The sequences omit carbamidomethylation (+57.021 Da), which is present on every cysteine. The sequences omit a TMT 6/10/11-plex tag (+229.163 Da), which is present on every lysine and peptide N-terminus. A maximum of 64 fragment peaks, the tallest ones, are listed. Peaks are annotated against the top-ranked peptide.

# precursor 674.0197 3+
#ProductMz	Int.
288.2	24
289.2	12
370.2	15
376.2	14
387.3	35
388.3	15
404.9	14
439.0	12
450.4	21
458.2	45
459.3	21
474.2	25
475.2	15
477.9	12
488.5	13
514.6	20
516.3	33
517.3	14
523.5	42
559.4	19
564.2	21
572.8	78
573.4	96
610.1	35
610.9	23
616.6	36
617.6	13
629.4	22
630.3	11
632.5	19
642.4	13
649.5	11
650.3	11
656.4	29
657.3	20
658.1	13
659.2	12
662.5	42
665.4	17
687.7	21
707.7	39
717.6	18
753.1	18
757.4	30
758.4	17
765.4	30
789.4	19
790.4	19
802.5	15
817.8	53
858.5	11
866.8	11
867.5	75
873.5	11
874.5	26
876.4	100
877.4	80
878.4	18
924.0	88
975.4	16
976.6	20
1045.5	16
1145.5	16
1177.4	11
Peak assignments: {"288.2": "y2 +LR", "387.3": "y3 +V", "516.3": "y4 +E", "629.4": "y5 +L", "789.4": "y6 +C", "876.4": "y7 +S", "439.0": "y7 2+", "975.4": "y8 +V", "488.5": "y8 2+", "632.5": "y10 2+ +CQ", "458.2": "b2 +DI", "656.4": "b4 +PT", "757.4": "b5 +T", "1045.5": "b7 +CQ", "523.5": "b7 2+", "572.8": "b8 2+ +V", "616.6": "b9 2+ +S", "753.1": "b11 2+ +CL", "817.8": "b12 2+ +E", "866.8": "b13 2+ +V", "370.2": "y3-NH3", "517.3": "y4 M+1", "630.3": "y5 M+1", "758.4": "b5 M+1"}
Best match: DIPTTCQVSCLEVLR - very strong
Modified residues: only the fixed ones
Elemental formula: C82[13C]4H147N22[15N]O28S2
Mass error: +2.0 ppm
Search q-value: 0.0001
Neutral mass: 2019.037 Da
Order not fixed by the main ion series: D1-I2, P3-T4, C6-Q7, L14-R15

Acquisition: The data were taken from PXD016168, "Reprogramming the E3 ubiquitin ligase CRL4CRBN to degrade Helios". Sample: Homo sapiens. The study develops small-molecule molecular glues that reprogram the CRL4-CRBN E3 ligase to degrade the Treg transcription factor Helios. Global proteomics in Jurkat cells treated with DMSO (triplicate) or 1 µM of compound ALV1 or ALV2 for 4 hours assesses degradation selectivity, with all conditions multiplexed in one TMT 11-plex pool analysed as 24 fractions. Conditions of this sample: run type: fraction series; strain: Jurkat; material: cells; health: T-cell acute lymphoblastic leukemia cell line; time: 4 hours; tmt channels: vehicle (DMSO) x3, ALV1 1 µM, ALV2 1 µM; fraction: 6. Protein digestion was performed with trypsin. Fragment spectra were generated by CID and measured on Orbitrap Fusion Lumos. Fragment masses are of low resolution, good to about 0.5 m/z.